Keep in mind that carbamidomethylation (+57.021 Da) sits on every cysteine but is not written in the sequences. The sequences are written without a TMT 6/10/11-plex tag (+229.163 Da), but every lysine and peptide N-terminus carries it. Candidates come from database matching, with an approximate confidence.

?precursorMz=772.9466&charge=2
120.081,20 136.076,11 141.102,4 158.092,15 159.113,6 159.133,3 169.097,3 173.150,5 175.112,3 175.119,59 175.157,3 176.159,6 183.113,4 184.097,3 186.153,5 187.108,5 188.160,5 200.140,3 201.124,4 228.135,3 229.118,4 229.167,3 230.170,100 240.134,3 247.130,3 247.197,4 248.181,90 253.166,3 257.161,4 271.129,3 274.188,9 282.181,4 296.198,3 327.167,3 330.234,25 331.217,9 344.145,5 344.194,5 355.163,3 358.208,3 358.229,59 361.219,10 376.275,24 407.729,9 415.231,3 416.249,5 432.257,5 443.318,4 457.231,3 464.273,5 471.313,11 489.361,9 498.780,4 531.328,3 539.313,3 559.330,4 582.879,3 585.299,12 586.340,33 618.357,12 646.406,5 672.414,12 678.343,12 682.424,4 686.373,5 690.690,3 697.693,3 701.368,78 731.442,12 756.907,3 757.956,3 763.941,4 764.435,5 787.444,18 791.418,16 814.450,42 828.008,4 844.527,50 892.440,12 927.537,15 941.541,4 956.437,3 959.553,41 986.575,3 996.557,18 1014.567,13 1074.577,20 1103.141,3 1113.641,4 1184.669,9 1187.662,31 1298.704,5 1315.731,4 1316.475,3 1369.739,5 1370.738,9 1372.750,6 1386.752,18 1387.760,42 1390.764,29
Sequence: QIDDILSVASVR, probability 99%
Molecular formula: C64[13C]4H118N17[15N]O22
Cleavages seen: 11 of 11
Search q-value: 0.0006
Protein: Aldo-keto reductase family 1 member A1 (AKR1A1, P14550)
Residues: 168-179
Organism: Homo sapiens
Peak identities: 158.092 is y1-NH3; 159.113 is internal-SV-CO; 169.097 is internal-SV-H2O; 175.119 is y1; 183.113 is internal-LS-H2O; 187.108 is internal-SV; 201.124 is internal-LS; 229.118 is internal-ID; 230.170 is whole tag; 257.161 is y2-NH3; 274.188 is y2; 330.234 is a1; 344.145 is internal-IDD; 344.194 is y3-NH3; 358.229 is b1; 361.219 is y3; 415.231 is y4-NH3; 432.257 is y4; 443.318 is a2; 457.231 is internal-IDDI; 471.313 is b2; 531.328 is y5; 586.340 is b3; 618.357 is y6; 701.368 is b4; 731.442 is y7; 763.941 is precursor-H2O++; 764.435 is precursor-NH3++; 814.450 is b5; 844.527 is y8; 927.537 is b6; 941.541 is y9-H2O; 959.553 is y9; 986.575 is a7; 996.557 is b7-H2O; 1014.567 is b7; 1074.577 is y10; 1113.641 is b8; 1184.669 is b9; 1187.662 is y11

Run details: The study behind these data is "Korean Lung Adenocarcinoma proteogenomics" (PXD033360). The material is from Homo sapiens. Sample conditions: material: lung tissue; clinical group: never-smoker lung adenocarcinoma without EGFR or ALK alteration; extract: tryptic peptides, high-pH reversed-phase fraction, global proteome; fraction: 4. Proteolysis was carried out with trypsin. The peptide ions were fragmented by HCD; the mass spectrometer was Q Exactive.